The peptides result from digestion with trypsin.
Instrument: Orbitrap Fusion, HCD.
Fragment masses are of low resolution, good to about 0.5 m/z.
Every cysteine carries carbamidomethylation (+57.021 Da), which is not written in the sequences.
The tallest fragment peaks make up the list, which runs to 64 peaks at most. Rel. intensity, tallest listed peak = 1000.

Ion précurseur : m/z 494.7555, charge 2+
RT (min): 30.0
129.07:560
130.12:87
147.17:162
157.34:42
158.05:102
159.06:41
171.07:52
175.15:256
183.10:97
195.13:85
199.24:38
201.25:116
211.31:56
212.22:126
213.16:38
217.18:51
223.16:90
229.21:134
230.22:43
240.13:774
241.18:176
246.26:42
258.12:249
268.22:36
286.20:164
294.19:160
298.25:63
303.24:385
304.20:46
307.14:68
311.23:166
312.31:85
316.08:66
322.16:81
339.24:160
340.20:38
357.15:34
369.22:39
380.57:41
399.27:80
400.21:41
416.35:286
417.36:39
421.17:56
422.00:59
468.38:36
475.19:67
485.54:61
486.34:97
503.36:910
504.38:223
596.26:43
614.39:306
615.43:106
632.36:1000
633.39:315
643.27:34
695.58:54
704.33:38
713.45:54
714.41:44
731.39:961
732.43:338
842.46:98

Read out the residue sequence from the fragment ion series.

Since the precursor at m/z 494.7555 has charge 2+, its neutral mass is 987.496 Da.

Beginning at water plus a proton (19.018), read the y ions from the C-terminus:
y1 175.15: +156.13 = R
y2 246.26: +71.11 = A
y3 303.24: +56.98 = G
y4 416.35: +113.11 = L/I
y5 503.36: +87.01 = S
y6 632.36: +129.00 = E
y7 731.39: +99.03 = V
End of the y ladder to MH+: 257.11 = perhaps A + W, or C(+57.02) + P, or E + K/Q, or R + T (order unknown)

b series from the N-terminal end, starting value H+ (1.007):
b2 258.12: +257.11 = perhaps A + W, or C(+57.02) + P, or E + K/Q, or R + T (order unknown)
b3 357.15: +99.03 = V

Reading, N- to C-terminus: {257.11}VESLGAR (unresolved stretches are given as masses). I and L are not distinguished.

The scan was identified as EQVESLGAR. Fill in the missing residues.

257.11 = EQ (calculated 257.101)
Total: 987.499 Da calculated, 987.496 Da from the precursor.

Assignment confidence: very strong
Peak labels:
| m/z | ion |
|---|---|
| 632.36 | y6 |
| 731.39 | y7 |
| 503.36 | y5 |
| 240.13 | b2-H2O |
| 303.24 | y3 |
| 732.43 | y7 iso1 |
| 633.39 | y6 iso1 |
| 416.35 | y4 |
| 175.15 | y1 |
| 258.12 | b2 |
| 504.38 | y5 iso1 |
| 286.20 | y3-NH3 |
| 339.24 | b3-H2O |
| 229.21 | y2-NH3 |
| 158.05 | y1-NH3 |
| 842.46 | y8-NH3 |
| 399.27 | y4-NH3 |
| 713.45 | y7-H2O |
| 246.26 | y2 |
| 417.36 | y4 iso1 |
| 468.38 | b4-H2O |
| 357.15 | b3 |